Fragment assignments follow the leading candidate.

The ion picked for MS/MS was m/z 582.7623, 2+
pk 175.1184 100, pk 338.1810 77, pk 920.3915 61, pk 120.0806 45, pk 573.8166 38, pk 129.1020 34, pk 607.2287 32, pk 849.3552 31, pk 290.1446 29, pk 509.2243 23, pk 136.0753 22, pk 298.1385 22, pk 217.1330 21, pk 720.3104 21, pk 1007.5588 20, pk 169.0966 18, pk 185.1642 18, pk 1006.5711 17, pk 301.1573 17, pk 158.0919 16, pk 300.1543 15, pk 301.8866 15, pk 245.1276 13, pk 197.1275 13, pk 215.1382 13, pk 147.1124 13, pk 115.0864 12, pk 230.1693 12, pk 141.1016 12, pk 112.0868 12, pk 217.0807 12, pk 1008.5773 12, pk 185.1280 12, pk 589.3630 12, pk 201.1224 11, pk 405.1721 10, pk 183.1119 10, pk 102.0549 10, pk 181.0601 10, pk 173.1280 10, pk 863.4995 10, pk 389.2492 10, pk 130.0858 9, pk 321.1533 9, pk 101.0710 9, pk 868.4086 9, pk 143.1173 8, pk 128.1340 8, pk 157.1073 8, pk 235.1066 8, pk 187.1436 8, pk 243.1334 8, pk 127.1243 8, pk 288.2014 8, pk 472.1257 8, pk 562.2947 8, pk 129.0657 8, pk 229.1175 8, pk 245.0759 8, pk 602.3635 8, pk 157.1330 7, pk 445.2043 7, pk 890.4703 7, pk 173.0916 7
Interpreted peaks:
ion	m/z
y1	175.1184
y2	290.1446
y3	405.1721
y5	607.2287
y6	720.3104
y7	849.3552
y8	920.3915
y9(2+)	509.2243
b2	245.1276
b4	445.2043
y1-H2O	157.1073
y1-NH3	158.0919
a2	217.1330
internal-PAE	298.1385
imm(E)	102.0549
imm(R-NH3)	112.0868
imm(F)	120.0806
Leading candidate: FPAEISDDDR, probability 0.99
PTMs: none
Error: +0.5 ppm
Bonds covered: 8 of 9
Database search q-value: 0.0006
Protein: Uncharacterized protein (AWC38_SpisGene4534, A0A2B4SQ90)
Protein positions: 229-238
Organism: Stylophora pistillata
Neutral mass: 1163.510 Da

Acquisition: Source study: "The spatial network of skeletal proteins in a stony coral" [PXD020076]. Species of origin: Stylophora pistillata. Conditions of this sample: material: skeleton (cleaned skeletal powder); treatment: BS3 cross-linking; extract: EDTA-insoluble skeletal organic matrix. Peptides were generated by digestion with trypsin. The instrument was Q Exactive HF.